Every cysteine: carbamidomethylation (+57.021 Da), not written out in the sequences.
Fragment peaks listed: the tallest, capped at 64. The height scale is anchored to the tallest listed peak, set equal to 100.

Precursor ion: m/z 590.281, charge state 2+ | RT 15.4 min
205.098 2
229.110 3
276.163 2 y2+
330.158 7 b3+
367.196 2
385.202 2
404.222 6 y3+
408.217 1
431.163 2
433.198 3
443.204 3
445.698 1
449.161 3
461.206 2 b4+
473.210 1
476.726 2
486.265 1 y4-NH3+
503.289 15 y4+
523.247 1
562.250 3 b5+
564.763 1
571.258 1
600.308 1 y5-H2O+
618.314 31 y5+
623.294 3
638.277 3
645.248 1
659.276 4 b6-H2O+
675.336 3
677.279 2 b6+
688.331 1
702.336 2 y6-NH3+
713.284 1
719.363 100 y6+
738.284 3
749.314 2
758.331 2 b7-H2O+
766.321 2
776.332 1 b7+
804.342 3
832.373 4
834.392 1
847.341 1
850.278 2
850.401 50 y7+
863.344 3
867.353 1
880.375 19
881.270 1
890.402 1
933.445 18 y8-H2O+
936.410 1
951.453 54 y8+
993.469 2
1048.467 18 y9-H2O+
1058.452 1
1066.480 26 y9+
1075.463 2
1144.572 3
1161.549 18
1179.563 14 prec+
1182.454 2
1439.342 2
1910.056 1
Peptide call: LDTMTDVQTR, probability 99%
Chemical formula: C47H82N14O19S
Explained intensity: 75%
Bonds covered: 8 of 9
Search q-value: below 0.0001
From protein: ATP-dependent RNA helicase (PDIGIT_LOCUS3886, A0A9W4U7Q8)
Position in protein: 115-124
Measured neutral mass: 1178.547 Da
Order taken from the database: T9-R10

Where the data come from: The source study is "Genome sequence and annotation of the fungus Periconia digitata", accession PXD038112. Source species: Periconia digitata. Digestion of the proteins employed trypsin. Instrument of acquisition: timsTOF Pro.